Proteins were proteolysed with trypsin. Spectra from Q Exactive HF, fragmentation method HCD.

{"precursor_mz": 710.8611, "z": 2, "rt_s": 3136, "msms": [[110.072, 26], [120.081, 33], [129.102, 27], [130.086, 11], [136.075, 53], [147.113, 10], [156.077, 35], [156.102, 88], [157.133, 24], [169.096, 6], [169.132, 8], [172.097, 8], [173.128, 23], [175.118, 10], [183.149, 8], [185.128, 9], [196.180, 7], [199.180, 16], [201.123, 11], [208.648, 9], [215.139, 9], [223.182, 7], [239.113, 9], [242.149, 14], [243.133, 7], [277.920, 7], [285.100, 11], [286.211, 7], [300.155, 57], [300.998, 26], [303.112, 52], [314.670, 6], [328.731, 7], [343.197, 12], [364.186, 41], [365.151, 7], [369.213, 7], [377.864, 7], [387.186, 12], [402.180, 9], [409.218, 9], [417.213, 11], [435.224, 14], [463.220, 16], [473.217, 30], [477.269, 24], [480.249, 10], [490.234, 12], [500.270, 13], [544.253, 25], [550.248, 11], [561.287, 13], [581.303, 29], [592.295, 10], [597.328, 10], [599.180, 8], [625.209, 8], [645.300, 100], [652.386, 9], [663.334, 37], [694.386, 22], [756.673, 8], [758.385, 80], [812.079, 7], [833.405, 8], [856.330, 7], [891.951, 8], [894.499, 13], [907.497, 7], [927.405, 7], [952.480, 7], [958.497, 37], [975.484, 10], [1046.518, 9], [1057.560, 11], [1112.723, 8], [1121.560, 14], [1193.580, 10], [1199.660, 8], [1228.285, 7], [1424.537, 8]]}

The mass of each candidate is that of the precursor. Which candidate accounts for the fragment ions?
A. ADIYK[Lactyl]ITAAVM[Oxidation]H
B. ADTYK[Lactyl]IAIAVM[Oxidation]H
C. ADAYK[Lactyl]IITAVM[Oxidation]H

Answer: A

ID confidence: fairly confident
Ion assignments: 110.072 imm(H), 136.075 imm(Y), 156.077 y1, 215.139 internal IT, 239.113 y2-CH4SO, 242.149 internal AAV, 285.100 y2-H2O, 300.155 b3, 303.112 y2, 343.197 internal TAAV, 364.186 internal YK[Lactyl], 402.180 y3, 409.218 y4-CH4SO, 435.224 a4, 463.220 b4, 473.217 y4, 477.269 internal IYK[Lactyl], 544.253 y5, 561.287 y9++, 581.303 y6-CH4SO, 592.295 internal DIYK[Lactyl], 645.300 y6, 663.334 b5, 694.386 y7-CH4SO, 758.385 y7, 894.499 y8-CH4SO, 958.497 y8, 1057.560 y9-CH4SO, 1121.560 y9